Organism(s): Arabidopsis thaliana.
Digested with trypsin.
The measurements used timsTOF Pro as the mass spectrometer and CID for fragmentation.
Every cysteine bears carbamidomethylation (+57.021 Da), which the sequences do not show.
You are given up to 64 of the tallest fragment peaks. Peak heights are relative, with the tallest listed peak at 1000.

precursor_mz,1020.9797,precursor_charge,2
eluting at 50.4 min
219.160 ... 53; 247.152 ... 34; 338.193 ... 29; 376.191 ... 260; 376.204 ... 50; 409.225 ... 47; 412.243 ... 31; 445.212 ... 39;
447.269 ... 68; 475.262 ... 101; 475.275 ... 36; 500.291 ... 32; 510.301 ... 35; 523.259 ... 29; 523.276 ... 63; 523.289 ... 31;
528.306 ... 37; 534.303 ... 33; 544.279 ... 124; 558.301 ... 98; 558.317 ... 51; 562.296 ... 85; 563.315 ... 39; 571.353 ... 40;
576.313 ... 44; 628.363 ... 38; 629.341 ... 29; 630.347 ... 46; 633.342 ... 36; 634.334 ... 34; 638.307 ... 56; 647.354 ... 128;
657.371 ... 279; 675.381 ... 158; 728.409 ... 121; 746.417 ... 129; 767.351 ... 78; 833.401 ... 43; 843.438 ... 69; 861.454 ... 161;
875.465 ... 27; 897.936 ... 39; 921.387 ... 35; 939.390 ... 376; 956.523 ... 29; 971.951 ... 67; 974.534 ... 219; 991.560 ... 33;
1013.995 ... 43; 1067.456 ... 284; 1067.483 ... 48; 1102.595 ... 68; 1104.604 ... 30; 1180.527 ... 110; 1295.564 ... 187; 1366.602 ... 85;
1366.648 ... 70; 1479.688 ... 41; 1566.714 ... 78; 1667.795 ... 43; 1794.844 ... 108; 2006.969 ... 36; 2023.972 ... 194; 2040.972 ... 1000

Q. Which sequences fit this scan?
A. VFEVSLADLQGDEDNAYR
Confidence: 99%

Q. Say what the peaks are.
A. 247.15 b2+ | 338.19 y2+ | 376.19 b3+ | 409.23 y3+ | 447.27 a4+ | 475.26 b4+ | 523.28 y4+ | 534.30 a5+ | 544.28 b5-H2O+ | 562.30 b5+ | 638.31 y5+ | 657.37 b6-H2O+ | 675.38 b6+ | 728.41 b7-H2O+ | 746.42 b7+ | 767.35 y6+ | 833.40 y15++ | 843.44 b8-H2O+ | 861.45 b8+ | 897.94 y16++ | 921.39 y8-H2O+ | 939.39 y8+ | 956.52 b9-H2O+ | 974.53 b9+ | 1067.46 y9+ | 1102.60 b10+ | 1180.53 y10+ | 1295.56 y11+ | 1366.60 y12+ | 1479.69 y13+ | 1566.71 y14+ | 1794.84 y16+ | 2040.97 precursor+